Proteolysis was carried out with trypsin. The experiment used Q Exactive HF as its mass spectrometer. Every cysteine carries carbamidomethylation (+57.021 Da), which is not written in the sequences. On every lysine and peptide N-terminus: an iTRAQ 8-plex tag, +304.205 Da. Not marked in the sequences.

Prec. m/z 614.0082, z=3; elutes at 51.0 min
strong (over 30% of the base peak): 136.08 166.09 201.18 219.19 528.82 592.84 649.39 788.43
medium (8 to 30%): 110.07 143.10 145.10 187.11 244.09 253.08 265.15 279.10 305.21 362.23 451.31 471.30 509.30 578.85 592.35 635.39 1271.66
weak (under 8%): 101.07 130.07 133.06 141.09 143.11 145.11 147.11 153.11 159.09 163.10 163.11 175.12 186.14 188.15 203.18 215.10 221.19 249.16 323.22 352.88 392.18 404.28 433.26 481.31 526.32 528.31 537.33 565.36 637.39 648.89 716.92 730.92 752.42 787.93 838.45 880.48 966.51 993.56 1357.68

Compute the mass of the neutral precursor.
1839.003 Da, i.e. (m/z − 1.00728) × 3.

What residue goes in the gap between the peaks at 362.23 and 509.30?
The two peaks differ by 147.07; this matches phenylalanine (F), residue mass 147.07.

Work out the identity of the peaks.
- 166.09: y1
- 265.15: y2
- 362.23: b1
- 509.30: b2
- 471.30: b3 2+
- 528.82: b4 2+
- 592.84: b5 2+
- 649.39: b6 2+
- 730.92: b7 2+
- 788.43: b8 2+
- 481.31: a2
- 187.11: internal DV-CO
- 215.10: internal DV
- 244.09: internal DQ
- 279.10: internal YD
- 392.18: internal IYD
- 101.07: immonium Q
- 136.08: immonium Y
- 305.21: tag ion

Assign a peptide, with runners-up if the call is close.
1) GFKDQIYDVF	0.99

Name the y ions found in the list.
y1 and y2.

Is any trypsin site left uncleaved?
1, after K3.

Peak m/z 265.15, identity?
The peak at m/z 265.15 is y2: the last 2 residues (VF), charge 1+.